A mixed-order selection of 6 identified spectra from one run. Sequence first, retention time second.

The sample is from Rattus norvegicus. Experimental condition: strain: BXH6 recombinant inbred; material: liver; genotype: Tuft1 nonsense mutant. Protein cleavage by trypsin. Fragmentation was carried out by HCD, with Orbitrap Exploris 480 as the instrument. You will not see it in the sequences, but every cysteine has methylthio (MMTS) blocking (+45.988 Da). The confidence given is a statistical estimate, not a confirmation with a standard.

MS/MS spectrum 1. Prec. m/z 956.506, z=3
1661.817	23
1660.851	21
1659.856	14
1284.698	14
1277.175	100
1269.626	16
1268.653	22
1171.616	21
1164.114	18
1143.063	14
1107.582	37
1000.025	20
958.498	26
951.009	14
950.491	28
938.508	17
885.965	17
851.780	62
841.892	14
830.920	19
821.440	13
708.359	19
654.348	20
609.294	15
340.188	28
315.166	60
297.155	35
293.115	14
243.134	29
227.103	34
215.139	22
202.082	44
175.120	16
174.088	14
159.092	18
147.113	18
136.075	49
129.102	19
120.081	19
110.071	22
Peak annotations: 147.11 y1 +K, 609.29 y5, 708.36 y6 +V, 821.44 y7 +I, 958.50 y8 +H, 1171.62 y10 +NV, 1284.70 y11 +L, 885.97 y16++, 950.49 y17++ +E, 1000.03 y18++ +V, 1107.58 y20++ +SQ, 1164.11 y21++ +L, 1277.18 y23++ +PE, 851.78 y23+++, 202.08 b2 +NS, 315.17 b3 +L, 654.35 b6 +PEL, 129.10 y1-H2O, 1268.65 y23-NH3++, 297.16 b3-H2O, 174.09 a2, 215.14 int. TL, 227.10 int. PE, 243.13 int. EL, 340.19 int. LPE, 110.07 imm(H), 120.08 imm(F)
Top hit: NSLPELSQVEANSTLLNVHIVFEGEK (99%)
tR = 110.4 min

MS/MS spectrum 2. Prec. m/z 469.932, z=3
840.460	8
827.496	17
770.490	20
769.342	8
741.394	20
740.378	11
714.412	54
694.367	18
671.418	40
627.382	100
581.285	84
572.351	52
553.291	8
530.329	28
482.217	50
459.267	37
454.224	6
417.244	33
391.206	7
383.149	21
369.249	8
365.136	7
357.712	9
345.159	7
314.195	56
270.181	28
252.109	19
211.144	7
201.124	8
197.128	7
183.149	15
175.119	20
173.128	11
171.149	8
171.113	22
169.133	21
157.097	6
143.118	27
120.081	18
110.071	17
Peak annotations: 175.12 y1 +R, 417.24 y3 +LE, 530.33 y4 +I, 627.38 y5 +P, 314.20 y5++, 714.41 y6 +S, 357.71 y6++, 827.50 y7 +I, 252.11 b2 +HN, 383.15 b3 +M, 482.22 b4 +V, 581.29 b5 +V, 694.37 b6 +I, 391.21 b7++ +S, 365.14 b3-H2O, 454.22 a4, 553.29 a5, 173.13 int. IS-CO, 183.15 int. PI-CO, 201.12 int. IS, 211.14 int. PI, 345.16 int. NMV, 110.07 imm(H)
Top hit: HNMVVISPILER (99%)
Another precursor seems to contribute: GIVVLGINR (2+), giving 171.11 b2, 270.18 b3, 369.25 b4, 459.27 y4, 572.35 y5, 671.42 y6, 770.49 y7
tR = 67.4 min

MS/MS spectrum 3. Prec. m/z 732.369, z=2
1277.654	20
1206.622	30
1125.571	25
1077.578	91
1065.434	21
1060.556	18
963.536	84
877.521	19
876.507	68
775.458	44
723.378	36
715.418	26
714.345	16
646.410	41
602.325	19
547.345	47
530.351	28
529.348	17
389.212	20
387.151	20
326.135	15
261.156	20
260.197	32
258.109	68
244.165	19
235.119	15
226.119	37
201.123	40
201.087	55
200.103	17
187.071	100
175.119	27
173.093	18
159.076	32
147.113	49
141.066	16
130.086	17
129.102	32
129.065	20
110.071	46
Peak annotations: 147.11 y1 +K, 260.20 y2 +L, 547.35 y5 +STV, 646.41 y6 +V, 775.46 y7 +E, 876.51 y8 +T, 963.54 y9 +S, 1077.58 y10 +N, 1206.62 y11 +E, 1277.65 y12 +A, 187.07 b2 +GE, 258.11 b3 +A, 387.15 b4 +E, 129.10 y1-H2O, 130.09 y1-NH3, 1060.56 y10-NH3, 159.08 a2, 173.09 int. EA-CO, 201.09 int. EA, 201.12 int. TV
Top hit: GEAENSTEVSTVLK (99%)
tR = 46.2 min

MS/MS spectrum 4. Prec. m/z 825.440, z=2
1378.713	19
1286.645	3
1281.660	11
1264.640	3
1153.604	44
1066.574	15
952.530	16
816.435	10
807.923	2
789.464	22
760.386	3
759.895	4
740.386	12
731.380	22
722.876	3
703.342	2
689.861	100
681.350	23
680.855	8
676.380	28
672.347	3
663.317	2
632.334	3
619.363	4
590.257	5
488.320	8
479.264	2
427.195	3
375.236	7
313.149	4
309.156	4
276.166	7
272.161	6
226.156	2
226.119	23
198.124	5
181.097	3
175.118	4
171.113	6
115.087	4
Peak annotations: 175.12 y1 +R, 276.17 y2 +T, 375.24 y3 +V, 488.32 y4 +L, 619.36 y5 +M, 676.38 y6 +G, 789.46 y7 +L, 952.53 y8 +Y, 1066.57 y9 +N, 1153.60 y10 +S, 1281.66 y11 +Q, 1378.71 y12 +P, 689.86 y12++, 740.39 y13++ +T, 171.11 b2 +LG, 272.16 b3 +T, 1264.64 y11-NH3, 632.33 y11-H2O++, 680.86 y12-H2O++, 681.35 y12-NH3++, 731.38 y13-H2O++, 759.90 y14-H2O++, 760.39 y14-NH3++, 479.26 b5-H2O, 816.44 precursor-H2O++, 198.12 int. PQ-CO, 226.12 int. PQ, 313.15 int. PQS, 427.20 int. PQSN, 590.26 int. PQSNY, 703.34 int. PQSNYL
Top hit: LGTPQSNYLGMLVTR (99%)
tR = 90.4 min

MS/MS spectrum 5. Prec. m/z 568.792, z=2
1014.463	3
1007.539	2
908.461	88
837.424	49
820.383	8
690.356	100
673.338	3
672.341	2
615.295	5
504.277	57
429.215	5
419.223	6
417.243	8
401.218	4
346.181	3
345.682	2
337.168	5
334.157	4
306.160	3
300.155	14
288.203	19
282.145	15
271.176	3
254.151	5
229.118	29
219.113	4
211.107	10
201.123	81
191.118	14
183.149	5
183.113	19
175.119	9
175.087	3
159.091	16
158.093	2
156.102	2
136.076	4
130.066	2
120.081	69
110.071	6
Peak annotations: 175.12 y1 +R, 288.20 y2 +L, 417.24 y3 +E, 504.28 y4 +S, 690.36 y5 +W, 345.68 y5++, 837.42 y6 +F, 908.46 y7 +A, 1007.54 y8 +V, 229.12 b2 +EV, 300.16 b3 +A, 158.09 y1-NH3, 271.18 y2-NH3, 672.34 y5-H2O, 337.17 y5-NH3++, 211.11 b2-H2O, 282.15 b3-H2O, 429.22 b4-H2O, 615.30 b5-H2O, 201.12 a2, 191.12 int. AF-CO, 219.11 int. AF, 306.16 int. FW-CO, 334.16 int. FW, 120.08 imm(F), 159.09 imm(W)
Top hit: EVAFWSELR (99%)
tR = 85.7 min

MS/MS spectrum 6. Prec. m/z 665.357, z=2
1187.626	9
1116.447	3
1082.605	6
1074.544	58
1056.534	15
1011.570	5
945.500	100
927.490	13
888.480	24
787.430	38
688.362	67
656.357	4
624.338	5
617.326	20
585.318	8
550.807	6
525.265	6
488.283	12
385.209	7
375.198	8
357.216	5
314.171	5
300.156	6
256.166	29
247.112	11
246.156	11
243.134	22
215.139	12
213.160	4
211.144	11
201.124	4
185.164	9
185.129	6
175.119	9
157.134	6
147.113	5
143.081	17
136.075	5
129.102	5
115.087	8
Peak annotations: 175.12 y1 +R, 246.16 y2 +A, 375.20 y3 +E, 488.28 y4 +I, 617.33 y5 +E, 688.36 y6 +A, 787.43 y7 +V, 888.48 y8 +T, 945.50 y9 +G, 1074.54 y10 +E, 1187.63 y11 +L, 143.08 b2 +AA, 256.17 b3 +L, 385.21 b4 +E, 927.49 y9-H2O, 1056.53 y10-H2O, 525.27 b6-H2O, 624.34 b7-H2O, 115.09 a2, 357.22 a4, 157.13 int. AL-CO, 185.13 int. AL, 201.12 int. TV, 215.14 int. LE-CO, 243.13 int. LE, 300.16 int. LEG, 314.17 int. ALE
Top hit: AALEGTVAEIEAR (99%)
tR = 63.2 min